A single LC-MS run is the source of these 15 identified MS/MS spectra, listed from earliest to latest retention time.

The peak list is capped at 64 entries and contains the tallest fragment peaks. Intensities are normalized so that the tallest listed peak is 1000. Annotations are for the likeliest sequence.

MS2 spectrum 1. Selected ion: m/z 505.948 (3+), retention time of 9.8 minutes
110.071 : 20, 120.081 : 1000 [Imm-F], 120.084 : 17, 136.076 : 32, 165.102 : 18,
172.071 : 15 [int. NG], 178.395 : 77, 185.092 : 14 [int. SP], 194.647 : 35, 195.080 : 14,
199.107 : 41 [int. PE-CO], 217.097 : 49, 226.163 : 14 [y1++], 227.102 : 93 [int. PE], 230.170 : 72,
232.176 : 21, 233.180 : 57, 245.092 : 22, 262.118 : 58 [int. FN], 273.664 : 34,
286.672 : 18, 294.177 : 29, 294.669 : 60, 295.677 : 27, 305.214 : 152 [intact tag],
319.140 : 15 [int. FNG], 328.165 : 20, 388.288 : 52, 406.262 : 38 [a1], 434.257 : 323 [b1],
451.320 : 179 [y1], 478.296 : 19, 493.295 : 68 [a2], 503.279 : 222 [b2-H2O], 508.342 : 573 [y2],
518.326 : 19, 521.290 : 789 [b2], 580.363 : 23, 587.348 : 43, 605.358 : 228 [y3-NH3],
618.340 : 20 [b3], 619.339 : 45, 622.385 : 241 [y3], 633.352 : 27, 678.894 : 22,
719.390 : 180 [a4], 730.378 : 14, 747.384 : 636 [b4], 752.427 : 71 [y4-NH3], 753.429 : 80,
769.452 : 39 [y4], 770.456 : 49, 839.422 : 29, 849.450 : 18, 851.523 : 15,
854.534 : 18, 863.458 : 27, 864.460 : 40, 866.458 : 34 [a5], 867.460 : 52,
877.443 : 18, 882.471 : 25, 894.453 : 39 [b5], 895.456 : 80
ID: (+304.21)-ESPEFNGK(+304.21) (very strong, 99%)
Calculated mass: 1514.8226 Da
Measured neutral mass: 1514.822 Da

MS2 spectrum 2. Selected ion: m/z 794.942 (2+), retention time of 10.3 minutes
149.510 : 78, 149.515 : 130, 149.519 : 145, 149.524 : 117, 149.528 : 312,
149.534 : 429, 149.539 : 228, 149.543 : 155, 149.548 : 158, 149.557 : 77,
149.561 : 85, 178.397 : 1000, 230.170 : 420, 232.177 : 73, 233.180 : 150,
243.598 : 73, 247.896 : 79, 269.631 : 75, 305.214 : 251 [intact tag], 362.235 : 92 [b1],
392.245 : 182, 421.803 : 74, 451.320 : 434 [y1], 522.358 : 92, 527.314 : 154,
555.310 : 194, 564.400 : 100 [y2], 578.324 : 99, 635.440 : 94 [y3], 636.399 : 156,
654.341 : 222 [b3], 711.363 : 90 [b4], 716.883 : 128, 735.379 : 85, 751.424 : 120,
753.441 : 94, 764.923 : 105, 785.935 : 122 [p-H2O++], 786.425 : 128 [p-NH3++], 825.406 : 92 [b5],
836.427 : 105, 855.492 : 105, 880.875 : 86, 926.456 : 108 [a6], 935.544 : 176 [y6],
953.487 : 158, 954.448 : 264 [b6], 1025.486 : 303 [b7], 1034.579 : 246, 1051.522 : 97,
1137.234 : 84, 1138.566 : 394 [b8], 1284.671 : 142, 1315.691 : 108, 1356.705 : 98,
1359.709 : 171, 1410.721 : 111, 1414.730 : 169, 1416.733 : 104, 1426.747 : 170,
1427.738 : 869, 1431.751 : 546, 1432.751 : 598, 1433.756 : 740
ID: (+304.21)-GYEGNEALK(+304.21) (very strong, 99%)
Calculated mass: 1587.8754 Da
Measured neutral mass: 1587.869 Da

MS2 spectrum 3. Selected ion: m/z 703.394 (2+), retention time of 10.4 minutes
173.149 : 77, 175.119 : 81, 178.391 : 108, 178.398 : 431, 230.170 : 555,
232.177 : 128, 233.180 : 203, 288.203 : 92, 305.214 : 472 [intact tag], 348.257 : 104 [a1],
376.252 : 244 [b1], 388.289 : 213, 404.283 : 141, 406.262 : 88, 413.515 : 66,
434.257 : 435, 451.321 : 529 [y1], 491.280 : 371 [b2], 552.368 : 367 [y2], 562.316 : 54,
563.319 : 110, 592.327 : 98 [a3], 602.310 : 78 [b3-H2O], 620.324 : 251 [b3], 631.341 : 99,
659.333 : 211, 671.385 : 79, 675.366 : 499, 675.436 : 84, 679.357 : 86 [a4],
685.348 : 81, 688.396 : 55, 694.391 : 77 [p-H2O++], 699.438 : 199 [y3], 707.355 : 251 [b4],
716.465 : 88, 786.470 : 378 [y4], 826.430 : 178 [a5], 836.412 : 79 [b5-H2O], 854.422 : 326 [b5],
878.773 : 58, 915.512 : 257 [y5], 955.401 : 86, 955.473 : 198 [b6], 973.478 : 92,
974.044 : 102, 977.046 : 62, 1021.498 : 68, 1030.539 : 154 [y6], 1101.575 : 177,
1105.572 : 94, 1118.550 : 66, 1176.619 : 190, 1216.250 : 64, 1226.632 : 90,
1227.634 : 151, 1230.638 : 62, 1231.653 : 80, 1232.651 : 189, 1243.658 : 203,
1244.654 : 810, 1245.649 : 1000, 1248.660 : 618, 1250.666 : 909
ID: (+304.21)-ADESFTK(+304.21) (very strong, 99%)
Calculated mass: 1404.7746 Da
Measured neutral mass: 1404.773 Da

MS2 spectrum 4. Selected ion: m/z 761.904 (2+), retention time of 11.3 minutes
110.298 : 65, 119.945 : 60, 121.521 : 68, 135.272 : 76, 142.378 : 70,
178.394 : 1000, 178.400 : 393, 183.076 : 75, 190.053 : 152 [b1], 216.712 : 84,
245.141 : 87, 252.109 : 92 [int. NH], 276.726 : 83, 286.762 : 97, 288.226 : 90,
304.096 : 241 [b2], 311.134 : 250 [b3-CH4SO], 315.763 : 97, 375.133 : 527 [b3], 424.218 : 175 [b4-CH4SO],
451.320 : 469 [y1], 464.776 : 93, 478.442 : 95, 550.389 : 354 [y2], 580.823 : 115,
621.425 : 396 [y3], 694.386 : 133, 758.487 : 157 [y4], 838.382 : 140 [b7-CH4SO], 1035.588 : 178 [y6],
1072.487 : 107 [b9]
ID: (+42.01)-M(+15.99)NALYNHAVK(+304.21) (very strong, 99%)
Calculated mass: 1521.7934 Da
Measured neutral mass: 1521.793 Da

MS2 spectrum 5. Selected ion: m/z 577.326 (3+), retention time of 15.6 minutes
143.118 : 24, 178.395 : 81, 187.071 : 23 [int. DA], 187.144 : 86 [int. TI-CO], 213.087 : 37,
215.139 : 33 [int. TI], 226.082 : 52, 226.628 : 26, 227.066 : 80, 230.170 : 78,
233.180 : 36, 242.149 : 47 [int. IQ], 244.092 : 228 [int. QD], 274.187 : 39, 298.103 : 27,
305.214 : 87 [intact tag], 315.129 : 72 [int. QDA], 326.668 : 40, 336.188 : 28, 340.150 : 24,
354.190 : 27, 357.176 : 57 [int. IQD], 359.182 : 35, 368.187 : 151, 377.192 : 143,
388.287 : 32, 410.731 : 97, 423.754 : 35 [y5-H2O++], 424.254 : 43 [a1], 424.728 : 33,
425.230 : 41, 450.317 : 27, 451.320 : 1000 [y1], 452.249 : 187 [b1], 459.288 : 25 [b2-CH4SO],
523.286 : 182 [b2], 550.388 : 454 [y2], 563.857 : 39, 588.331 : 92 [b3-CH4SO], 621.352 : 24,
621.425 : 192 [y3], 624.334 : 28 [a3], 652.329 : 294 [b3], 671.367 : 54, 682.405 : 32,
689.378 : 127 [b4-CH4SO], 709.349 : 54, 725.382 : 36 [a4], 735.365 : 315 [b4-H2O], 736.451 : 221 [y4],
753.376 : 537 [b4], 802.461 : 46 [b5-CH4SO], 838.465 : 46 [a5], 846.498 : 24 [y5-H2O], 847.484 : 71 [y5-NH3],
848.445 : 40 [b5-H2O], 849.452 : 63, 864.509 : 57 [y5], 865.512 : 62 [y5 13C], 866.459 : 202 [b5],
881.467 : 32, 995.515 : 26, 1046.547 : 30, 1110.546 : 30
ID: (+304.21)-M(+15.99)AETIQDAVK(+304.21) (very strong, 99%)
Calculated mass: 1728.9577 Da
Measured neutral mass: 1728.956 Da

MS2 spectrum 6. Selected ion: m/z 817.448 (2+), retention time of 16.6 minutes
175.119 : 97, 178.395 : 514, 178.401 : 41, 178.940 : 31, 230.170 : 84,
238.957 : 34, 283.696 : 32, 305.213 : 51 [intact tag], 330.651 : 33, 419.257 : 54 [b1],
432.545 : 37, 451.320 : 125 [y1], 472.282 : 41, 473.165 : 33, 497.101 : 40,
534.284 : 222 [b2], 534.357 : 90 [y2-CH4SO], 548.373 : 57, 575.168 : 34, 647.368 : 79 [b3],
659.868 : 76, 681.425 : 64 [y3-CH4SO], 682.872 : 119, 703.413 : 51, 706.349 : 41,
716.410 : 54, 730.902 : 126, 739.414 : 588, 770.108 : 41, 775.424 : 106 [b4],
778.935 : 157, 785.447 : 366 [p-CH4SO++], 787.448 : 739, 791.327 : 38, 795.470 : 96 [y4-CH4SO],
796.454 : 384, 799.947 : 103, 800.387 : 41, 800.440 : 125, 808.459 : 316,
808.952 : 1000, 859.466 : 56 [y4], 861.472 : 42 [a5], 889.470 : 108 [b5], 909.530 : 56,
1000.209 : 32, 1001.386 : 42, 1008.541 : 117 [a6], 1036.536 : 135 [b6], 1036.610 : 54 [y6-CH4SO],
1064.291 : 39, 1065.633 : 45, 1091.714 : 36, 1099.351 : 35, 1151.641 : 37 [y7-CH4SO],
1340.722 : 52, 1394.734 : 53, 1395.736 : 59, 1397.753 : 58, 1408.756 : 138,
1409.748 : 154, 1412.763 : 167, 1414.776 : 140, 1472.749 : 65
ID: (+304.21)-NDLQNFM(+15.99)K(+304.21) (strong, 90%)
Calculated mass: 1632.8791 Da
Measured neutral mass: 1632.881 Da

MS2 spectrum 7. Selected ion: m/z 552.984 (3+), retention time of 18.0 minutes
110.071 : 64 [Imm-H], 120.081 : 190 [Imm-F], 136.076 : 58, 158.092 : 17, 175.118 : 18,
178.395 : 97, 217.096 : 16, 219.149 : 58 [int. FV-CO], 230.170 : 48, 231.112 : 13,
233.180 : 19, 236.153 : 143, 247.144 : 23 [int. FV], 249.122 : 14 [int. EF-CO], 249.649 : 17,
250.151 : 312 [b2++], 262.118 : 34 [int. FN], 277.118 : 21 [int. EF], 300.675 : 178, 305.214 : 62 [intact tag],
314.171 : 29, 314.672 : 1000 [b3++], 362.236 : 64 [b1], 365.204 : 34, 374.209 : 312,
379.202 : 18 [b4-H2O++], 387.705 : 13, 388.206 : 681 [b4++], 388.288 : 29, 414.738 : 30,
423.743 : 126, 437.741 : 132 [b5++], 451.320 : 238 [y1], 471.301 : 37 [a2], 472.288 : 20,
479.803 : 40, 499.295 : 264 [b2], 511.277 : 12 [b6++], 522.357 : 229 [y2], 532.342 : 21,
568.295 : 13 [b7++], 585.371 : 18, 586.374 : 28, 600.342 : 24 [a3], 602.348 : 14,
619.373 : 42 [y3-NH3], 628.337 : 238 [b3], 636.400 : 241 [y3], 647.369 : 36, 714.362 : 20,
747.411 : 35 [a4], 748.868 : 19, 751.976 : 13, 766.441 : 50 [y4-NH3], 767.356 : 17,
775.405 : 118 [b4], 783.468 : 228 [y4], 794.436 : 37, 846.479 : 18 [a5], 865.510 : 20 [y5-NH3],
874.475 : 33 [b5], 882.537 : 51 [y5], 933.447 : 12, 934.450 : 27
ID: (+304.21)-GHEFVFNAK(+304.21) (very strong, 99%)
Calculated mass: 1655.9281 Da
Measured neutral mass: 1655.930 Da

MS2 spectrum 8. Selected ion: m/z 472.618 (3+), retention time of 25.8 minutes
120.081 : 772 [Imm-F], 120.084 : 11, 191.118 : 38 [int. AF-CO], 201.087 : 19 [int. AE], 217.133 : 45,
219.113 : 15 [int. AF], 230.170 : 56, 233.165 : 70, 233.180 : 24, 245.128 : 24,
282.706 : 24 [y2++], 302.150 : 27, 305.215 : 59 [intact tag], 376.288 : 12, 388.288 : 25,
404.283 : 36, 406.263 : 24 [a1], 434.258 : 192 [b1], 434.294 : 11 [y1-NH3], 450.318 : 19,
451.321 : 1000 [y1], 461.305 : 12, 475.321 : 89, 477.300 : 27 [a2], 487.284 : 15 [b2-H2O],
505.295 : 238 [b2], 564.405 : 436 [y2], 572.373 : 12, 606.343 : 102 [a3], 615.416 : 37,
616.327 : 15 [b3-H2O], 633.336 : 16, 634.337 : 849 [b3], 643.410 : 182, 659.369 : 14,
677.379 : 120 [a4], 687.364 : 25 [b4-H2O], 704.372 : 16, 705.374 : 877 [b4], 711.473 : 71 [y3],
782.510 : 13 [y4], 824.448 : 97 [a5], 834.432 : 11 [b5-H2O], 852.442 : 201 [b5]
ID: (+304.21)-EAEAFLK(+304.21) (very strong, 99%)
Calculated mass: 1414.8317 Da
Measured neutral mass: 1414.832 Da

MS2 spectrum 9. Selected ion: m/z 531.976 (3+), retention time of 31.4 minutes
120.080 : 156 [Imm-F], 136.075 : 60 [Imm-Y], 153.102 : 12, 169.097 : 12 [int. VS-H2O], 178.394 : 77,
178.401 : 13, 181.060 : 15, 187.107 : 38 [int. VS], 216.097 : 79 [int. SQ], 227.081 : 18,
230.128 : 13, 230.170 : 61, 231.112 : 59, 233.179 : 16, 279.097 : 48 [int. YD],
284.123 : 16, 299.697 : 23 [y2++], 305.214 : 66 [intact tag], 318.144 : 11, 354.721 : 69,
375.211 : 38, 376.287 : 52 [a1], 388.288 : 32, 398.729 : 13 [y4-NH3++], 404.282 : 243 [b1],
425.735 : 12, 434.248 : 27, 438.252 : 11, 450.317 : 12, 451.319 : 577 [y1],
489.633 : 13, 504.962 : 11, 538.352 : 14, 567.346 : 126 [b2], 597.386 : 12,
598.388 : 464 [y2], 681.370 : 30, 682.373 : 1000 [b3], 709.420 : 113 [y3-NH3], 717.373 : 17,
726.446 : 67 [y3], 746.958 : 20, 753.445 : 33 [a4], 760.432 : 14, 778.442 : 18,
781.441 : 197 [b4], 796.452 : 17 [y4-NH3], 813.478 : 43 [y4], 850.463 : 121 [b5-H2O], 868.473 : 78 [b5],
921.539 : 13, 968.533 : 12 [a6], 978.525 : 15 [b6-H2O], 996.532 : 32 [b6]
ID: (+304.21)-VYDVSQFK(+304.21) (very strong, 99%)
Calculated mass: 1592.9059 Da
Measured neutral mass: 1592.906 Da

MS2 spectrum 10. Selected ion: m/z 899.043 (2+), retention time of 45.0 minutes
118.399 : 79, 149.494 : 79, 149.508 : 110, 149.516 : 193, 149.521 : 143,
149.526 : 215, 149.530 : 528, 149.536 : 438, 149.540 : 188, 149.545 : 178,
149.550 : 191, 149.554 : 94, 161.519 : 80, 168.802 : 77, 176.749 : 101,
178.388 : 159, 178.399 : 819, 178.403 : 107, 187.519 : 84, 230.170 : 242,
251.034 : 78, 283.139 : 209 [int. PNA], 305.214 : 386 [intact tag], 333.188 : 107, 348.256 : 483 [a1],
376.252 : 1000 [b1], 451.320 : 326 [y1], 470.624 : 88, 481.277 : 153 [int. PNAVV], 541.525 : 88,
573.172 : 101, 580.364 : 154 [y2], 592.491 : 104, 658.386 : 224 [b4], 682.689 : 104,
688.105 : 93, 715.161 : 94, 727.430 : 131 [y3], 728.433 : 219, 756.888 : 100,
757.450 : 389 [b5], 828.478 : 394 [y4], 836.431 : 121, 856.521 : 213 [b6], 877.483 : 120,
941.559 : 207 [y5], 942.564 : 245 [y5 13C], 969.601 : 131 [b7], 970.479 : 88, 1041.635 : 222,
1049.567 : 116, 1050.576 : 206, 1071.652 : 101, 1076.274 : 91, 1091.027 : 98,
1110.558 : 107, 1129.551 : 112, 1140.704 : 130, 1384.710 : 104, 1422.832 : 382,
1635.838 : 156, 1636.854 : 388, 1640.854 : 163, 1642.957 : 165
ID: (+304.21)-APNAVVITFEK(+304.21) (very strong, 99%)
Calculated mass: 1796.0693 Da
Measured neutral mass: 1796.071 Da

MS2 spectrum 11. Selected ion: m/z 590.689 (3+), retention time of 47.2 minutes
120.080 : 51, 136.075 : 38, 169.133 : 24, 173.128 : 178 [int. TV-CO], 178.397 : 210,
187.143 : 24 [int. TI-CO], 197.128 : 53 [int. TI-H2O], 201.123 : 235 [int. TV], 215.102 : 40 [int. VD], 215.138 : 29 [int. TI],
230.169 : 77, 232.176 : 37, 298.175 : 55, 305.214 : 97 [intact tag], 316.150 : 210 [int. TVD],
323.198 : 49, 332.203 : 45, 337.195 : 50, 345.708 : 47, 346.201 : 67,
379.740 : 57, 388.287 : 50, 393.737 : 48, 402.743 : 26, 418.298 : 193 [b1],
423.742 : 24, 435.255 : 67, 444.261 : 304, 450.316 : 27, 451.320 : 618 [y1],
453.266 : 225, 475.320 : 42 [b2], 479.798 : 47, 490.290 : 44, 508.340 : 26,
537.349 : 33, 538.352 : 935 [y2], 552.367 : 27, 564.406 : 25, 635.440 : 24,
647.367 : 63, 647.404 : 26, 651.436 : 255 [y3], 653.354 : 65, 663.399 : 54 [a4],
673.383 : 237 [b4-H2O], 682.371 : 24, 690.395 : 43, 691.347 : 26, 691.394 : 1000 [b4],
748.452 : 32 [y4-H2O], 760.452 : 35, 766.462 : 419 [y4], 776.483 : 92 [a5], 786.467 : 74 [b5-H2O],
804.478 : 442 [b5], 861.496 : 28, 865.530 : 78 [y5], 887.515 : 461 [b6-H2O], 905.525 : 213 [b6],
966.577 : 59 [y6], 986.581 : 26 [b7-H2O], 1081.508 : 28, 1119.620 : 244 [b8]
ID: (+304.21)-IGDTITVDLSK(+304.21) (very strong, 99%)
Calculated mass: 1769.0432 Da
Measured neutral mass: 1769.045 Da

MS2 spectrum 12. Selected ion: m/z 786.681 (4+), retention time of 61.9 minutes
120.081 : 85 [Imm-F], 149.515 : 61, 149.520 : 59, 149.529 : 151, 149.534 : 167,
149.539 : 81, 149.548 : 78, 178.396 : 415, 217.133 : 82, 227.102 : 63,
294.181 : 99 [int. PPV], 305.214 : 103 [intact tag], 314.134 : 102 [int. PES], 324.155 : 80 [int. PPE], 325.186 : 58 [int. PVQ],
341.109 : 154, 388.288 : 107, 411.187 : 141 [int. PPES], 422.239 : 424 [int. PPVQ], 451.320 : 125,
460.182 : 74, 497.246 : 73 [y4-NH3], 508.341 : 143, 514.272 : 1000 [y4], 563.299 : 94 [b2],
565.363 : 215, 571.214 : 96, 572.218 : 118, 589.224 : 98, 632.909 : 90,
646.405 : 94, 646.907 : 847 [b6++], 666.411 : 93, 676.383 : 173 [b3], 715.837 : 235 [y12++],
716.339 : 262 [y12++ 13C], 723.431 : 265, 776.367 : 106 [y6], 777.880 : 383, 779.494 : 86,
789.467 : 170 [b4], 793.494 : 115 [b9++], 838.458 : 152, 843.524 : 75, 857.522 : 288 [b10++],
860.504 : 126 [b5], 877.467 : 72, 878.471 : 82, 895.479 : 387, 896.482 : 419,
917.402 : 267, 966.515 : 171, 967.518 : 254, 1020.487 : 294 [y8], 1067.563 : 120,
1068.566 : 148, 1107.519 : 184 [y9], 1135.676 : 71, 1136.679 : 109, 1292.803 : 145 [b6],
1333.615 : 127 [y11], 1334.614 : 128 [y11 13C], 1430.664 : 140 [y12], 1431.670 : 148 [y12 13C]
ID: (+304.21)-EELLAK(+304.21)PPVQPPESPFFDPQNR (very strong, 99%)
Calculated mass: 3142.6948 Da
Measured neutral mass: 3142.695 Da

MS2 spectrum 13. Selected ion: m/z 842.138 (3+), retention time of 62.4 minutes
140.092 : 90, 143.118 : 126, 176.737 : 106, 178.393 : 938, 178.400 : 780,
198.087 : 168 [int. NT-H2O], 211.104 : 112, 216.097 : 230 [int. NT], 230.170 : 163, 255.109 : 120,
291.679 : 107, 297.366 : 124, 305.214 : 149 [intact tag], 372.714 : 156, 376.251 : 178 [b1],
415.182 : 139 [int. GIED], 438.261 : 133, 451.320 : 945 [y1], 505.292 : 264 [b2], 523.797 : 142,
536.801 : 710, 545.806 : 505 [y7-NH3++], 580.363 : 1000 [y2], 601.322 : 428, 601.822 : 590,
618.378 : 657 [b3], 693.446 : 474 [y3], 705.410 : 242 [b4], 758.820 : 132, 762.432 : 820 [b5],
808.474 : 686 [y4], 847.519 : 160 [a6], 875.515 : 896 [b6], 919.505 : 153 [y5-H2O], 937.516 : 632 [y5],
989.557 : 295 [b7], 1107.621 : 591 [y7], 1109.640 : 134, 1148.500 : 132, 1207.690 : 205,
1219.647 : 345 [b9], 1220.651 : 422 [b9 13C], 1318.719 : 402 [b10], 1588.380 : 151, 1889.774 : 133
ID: (+304.21)-AELSGLNTEVVGIEDIEK(+304.21) (very strong, 99%)
Calculated mass: 2523.3929 Da
Measured neutral mass: 2523.392 Da

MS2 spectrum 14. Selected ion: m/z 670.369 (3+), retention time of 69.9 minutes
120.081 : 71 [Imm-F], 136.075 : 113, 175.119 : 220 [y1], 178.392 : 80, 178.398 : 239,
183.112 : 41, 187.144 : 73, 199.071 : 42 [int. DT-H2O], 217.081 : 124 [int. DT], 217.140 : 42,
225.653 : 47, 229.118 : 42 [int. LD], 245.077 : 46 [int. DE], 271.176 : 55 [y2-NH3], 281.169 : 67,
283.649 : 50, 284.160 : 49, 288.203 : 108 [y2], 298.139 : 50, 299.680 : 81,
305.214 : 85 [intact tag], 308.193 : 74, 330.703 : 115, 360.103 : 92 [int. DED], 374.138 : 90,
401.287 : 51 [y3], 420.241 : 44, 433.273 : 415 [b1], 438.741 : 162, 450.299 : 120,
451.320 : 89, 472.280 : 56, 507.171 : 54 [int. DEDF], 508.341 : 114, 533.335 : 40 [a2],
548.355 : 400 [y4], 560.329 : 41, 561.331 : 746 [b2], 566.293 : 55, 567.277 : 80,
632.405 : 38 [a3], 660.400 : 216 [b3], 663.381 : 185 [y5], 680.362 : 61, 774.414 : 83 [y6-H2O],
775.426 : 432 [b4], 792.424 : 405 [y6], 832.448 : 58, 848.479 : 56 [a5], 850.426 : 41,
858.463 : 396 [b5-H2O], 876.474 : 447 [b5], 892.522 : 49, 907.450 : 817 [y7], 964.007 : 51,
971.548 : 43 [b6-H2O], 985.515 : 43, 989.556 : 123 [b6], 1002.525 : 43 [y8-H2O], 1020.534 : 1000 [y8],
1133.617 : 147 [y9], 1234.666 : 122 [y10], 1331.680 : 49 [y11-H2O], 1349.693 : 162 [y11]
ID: (+304.21)-QQVDTILDEDFLLR (very strong, 99%)
Calculated mass: 2008.0802 Da
Measured neutral mass: 2008.085 Da

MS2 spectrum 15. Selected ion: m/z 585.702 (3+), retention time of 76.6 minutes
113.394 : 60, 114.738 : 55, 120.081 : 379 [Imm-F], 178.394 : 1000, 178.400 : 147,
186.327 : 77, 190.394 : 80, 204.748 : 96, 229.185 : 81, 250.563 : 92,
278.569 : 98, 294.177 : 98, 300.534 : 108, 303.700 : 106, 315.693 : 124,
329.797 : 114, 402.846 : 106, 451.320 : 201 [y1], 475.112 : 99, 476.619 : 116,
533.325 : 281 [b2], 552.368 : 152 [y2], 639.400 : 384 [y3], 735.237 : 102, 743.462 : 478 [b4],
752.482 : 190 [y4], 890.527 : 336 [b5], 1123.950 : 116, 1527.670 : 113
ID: (+304.21)-DIPIFILSTK(+304.21) (very strong, 99%)
Calculated mass: 1754.0839 Da
Measured neutral mass: 1754.084 Da

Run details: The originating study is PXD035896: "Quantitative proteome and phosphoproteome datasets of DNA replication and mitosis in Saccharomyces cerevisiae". Sample organism: Saccharomyces cerevisiae. Cells harvested by centrifugation, rinsed with 20% TCA, digested, TMT-labelled and multiplexed; proteome and phosphopeptide-enriched fractions analysed on Orbitrap Fusion Lumos and Orbitrap Eclipse. The sample: strain: W303; material: cells; genotype: wild type; medium: YEPD (yeast extract, peptone, glucose); method: TMT isobaric labelling. Proteins were cut into peptides with trypsin. Precursor fragmentation: HCD.